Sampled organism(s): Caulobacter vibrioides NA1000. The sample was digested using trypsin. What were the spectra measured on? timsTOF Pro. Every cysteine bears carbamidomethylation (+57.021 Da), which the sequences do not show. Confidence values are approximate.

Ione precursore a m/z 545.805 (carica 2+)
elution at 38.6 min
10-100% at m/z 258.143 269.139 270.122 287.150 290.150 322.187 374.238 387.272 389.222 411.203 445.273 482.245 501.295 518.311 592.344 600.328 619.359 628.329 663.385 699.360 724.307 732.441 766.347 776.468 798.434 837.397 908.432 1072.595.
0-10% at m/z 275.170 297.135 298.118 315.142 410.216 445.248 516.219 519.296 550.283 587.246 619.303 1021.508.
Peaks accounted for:
y2 275.170
y3 374.238
y4 445.273
y5 592.344
y6 663.385
y7 776.468
b2 315.142
y2-NH3 258.143
b2-H2O 297.135
b2-NH3 298.118
b3-H2O 410.216
b3-NH3 411.203
b4-NH3 482.245
b5-H2O 628.329
b6-H2O 699.360
b7-H2O 798.434
a2 287.150
internal AFA 290.150
Putative peptide: QWLAFAVQK
Estimated probability: 99%
Modifications: none
Calculated mass: 1089.5971 Da
Matched intensity: 46%
Bonds covered: 6 of 8
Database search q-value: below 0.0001
Species: Caulobacter vibrioides
Measured neutral mass: 1089.595 Da
Residues the ladder does not order: Q1-W2, Q8-K9